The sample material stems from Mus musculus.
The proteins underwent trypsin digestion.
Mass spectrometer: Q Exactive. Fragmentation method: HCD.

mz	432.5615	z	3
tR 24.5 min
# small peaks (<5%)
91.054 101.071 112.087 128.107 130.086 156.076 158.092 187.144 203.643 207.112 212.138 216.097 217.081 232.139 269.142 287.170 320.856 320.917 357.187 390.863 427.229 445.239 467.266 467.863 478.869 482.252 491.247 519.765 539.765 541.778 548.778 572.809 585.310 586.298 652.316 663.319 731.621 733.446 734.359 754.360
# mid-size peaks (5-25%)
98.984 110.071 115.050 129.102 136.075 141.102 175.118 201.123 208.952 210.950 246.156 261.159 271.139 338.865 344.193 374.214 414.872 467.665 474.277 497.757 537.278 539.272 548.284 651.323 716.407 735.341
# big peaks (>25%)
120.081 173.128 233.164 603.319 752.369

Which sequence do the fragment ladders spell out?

The precursor is at m/z 432.5615, its charge is 3+, and its neutral mass is 1294.663 Da.

We read the y series from the C-terminus, starting from water plus a proton (19.018):
y1 175.118: +156.100 = R
y2 246.156: +71.038 = A
y3 374.214: +128.058 = Q
y4 537.278: +163.064 = Y
y5 651.323: +114.045 = N
y6 752.369: +101.046 = T
Between the last y ion and the whole peptide (MH+): 543.30 = an unassigned stretch

Combined: [543.30 Da]TNYQAR. These steps give only the mass of each gap.

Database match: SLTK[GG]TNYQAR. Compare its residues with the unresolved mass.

543.30: SLTK[GG], 543.302 by calculation
Calculated mass 1294.663 Da; observed 1294.663 Da.

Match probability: 0.99
Peak assignments: imm Q = 101.071 | imm R-NH3 = 112.087 | imm Y = 136.075 | y1-NH3+ = 158.092 | a2+ = 173.128 | y1+ = 175.118 | b2+ = 201.123 | int TN = 216.097 | y2+ = 246.156 | y4++ = 269.142 | int TK[GG] = 344.193 | y3-NH3+ = 357.187 | y3+ = 374.214 | int TK[GG]T-H2O = 427.229 | int TK[GG]T = 445.239 | y7++ = 497.757 | y4+ = 537.278 | y8-H2O++ = 539.272 | y8-NH3++ = 539.765 | y8++ = 548.284 | y5+ = 651.323 | y6-H2O+ = 734.359 | y6-NH3+ = 735.341 | y6+ = 752.369